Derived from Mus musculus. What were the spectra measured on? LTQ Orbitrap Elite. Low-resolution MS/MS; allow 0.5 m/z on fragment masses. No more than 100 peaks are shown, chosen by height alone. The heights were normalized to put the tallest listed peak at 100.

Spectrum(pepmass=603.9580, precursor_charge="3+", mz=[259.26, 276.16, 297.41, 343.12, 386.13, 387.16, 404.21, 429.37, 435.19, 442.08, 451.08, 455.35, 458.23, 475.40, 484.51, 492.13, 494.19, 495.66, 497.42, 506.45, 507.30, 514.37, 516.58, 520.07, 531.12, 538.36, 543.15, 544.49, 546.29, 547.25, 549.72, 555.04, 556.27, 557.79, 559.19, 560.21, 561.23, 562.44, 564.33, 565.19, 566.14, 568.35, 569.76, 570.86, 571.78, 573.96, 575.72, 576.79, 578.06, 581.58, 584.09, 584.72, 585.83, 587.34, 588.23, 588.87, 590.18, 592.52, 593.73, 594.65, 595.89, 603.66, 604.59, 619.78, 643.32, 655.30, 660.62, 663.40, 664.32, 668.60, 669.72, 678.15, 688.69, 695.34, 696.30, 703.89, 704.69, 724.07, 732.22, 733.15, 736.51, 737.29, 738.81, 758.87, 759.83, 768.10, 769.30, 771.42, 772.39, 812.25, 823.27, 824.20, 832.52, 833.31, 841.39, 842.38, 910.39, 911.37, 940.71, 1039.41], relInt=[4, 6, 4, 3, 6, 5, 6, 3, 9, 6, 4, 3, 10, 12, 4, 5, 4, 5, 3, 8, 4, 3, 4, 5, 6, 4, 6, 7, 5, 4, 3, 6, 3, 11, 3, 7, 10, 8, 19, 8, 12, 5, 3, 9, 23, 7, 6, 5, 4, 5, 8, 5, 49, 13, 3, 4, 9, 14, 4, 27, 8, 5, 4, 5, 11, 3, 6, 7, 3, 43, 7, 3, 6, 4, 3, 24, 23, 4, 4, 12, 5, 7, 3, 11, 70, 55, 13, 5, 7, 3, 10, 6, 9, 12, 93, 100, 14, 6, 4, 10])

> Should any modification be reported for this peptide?
Yes, it carries carbamidomethylation on C10 and carbamidomethylation on C13.

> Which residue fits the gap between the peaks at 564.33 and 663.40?
The peaks are 99.07 apart, matching valine (V) with residue mass 99.07.

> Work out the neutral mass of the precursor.
The value is 1808.852 Da, the product of (m/z − 1.00728) and 3.

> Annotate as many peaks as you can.
276.16	b2
404.21	b3
435.19	y3
458.23	b4-NH3
475.40	b4
564.33	y4
565.19	y4 M+1
643.32	b6
663.40	y5
664.32	y5 M+1
668.60	y11(2+)
703.89	y12(2+)
768.10	y13(2+)
771.42	b7
823.27	y6
824.20	y6 M+1
832.52	b14(2+) or y14-H2O(2+)
841.39	y14(2+)
910.39	y7
911.37	y7 M+1
1039.41	y8

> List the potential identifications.
KFQAPAKESC[Carbamidomethyl]VEC[Carbamidomethyl]QK
Certainty: 90%
Lower-ranked matches: QTLWELLS[Phospho]HFAQTR, 5%